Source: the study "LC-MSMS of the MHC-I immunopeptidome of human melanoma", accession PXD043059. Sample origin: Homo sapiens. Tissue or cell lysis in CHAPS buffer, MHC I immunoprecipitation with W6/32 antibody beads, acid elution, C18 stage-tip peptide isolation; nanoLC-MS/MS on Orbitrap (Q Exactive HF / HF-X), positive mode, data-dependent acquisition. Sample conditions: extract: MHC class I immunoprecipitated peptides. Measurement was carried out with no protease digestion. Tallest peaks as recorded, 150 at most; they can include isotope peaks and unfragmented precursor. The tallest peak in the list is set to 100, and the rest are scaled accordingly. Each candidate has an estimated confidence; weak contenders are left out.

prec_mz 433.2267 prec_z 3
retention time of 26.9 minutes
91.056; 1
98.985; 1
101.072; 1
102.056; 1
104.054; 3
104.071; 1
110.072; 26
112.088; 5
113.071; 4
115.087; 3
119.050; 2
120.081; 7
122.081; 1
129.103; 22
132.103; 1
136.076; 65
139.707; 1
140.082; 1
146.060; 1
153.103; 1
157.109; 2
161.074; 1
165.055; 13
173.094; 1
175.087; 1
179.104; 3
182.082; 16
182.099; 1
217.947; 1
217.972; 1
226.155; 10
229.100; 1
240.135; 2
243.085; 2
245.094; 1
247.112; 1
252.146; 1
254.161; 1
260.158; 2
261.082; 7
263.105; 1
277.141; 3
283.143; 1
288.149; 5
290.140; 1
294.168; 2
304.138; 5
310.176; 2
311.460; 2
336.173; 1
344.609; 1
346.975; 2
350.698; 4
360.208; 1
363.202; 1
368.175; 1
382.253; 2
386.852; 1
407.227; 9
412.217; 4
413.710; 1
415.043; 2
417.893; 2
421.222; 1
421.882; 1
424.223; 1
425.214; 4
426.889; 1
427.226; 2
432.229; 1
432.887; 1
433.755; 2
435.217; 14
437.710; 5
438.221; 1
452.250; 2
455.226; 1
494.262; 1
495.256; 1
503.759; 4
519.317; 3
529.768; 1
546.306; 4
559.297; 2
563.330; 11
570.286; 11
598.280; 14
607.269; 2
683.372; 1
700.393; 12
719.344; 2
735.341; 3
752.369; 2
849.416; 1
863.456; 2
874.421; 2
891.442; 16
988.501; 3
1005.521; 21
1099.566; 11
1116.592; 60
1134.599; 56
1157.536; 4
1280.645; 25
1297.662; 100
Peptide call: RMFYHRPKY
Confidence: firm
Lower-ranked matches: nothing close
Theoretical neutral mass: 1296.6550 Da | Precursor error: +2.5 ppm | Bond coverage: 7 of 8 | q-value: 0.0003 | Observed mass: 1296.658 Da | Order taken from the database: R1-M2
Peak identities: 1297.662 (prec) | 136.076 (immonium Y) | 1116.592 (b8) | 110.072 (immonium H) | 891.442 (b6) | 182.082 (y1) | 598.280 (b4) | 435.217 (b3) | 700.393 (y5) | 563.330 (y4) | 570.286 (a4) | 1099.566 (b8-NH3) | 226.155 (int(PK)) | 407.227 (y3) | 120.081 (immonium F) | 288.149 (b2) | 112.088 (immonium R-NH3) | 437.710 (b6-NH3^2) | 350.698 (y5^2) | 546.306 (y4-NH3) | 988.501 (b7) | 519.317 (int(HRPK)) | 735.341 (b5) | 104.054 (immonium M) | 310.176 (y2) | 874.421 (b6-NH3) | 427.226 (prec-H2O^3) | 863.456 (y6) | 260.158 (a2) | 294.168 (int(HR)) | 368.175 (b5^2) | 683.372 (y5-NH3) | 254.161 (int(RP))